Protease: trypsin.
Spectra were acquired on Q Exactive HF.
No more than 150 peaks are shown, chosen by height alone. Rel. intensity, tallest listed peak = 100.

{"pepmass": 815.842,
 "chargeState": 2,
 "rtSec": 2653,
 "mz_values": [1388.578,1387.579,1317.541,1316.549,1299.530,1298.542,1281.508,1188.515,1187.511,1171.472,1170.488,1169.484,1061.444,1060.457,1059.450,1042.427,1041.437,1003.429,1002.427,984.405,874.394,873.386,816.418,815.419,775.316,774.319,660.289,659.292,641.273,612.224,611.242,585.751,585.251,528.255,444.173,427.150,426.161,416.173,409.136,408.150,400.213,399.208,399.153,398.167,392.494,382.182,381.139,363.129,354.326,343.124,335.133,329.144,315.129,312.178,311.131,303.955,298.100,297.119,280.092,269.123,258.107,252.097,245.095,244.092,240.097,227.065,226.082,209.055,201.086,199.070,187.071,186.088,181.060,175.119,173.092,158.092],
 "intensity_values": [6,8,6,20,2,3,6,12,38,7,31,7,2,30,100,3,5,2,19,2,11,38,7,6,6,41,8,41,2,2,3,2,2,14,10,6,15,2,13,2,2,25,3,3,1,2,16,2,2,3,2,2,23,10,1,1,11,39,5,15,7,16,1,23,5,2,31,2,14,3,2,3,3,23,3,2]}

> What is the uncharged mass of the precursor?
In daltons, 1629.669, from (m/z − 1.00728) × 2.

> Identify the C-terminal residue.
The residue is arginine (R).

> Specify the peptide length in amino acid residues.
It contains 14 residues.

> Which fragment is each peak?
- y_1 +R, 175.119
- y_2 +H, 312.178
- y_3 +S, 399.208
- y_4 +E, 528.255
- y_5 +M, 659.292
- y_6 +D, 774.319
- y_7 +V, 873.386
- y_8 +E, 1002.427
- y_9 +G, 1059.450
- y_10 +Q, 1187.511
- y_11 +E, 1316.549
- y_12 +A, 1387.579
- b_2 +EN, 244.092
- b_3 +A, 315.129
- b_4 +E, 444.173
- y_1-17, 158.092
- y_3-17, 382.182
- y_9-18, 1041.437
- y_9-17, 1042.427
- y_10-17, 1170.488
- y_10-18^2, 585.251
- y_11-18, 1298.542
- b_2-18, 226.082
- b_2-17, 227.065
- b_3-18, 297.119
- b_3-17, 298.100
- b_4-18, 426.161
- b_6-18, 611.242
- b_6-17, 612.224
- a_4, 416.173
- int. AE-28, 173.092
- int. NA, 186.088
- int. GE, 187.071
- int. AE, 201.086
- int. EQ-18, 240.097
- int. EQ, 258.107
- int. AEQ, 329.144
- b_2 isotope, 245.095
- y_3 isotope, 400.213
- y_10-18^2 isotope, 585.751
- y_5 isotope, 660.289
- y_6 isotope, 775.316
- y_7 isotope, 874.394
- y_8 isotope, 1003.429
- y_9 isotope, 1060.457
- y_10 isotope, 1188.515
- y_12 isotope, 1388.578

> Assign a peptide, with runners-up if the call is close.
{"ENAEQGEVDMESHR": 0.99}

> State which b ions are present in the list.
b2, b3 and b4.

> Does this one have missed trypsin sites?
No, none.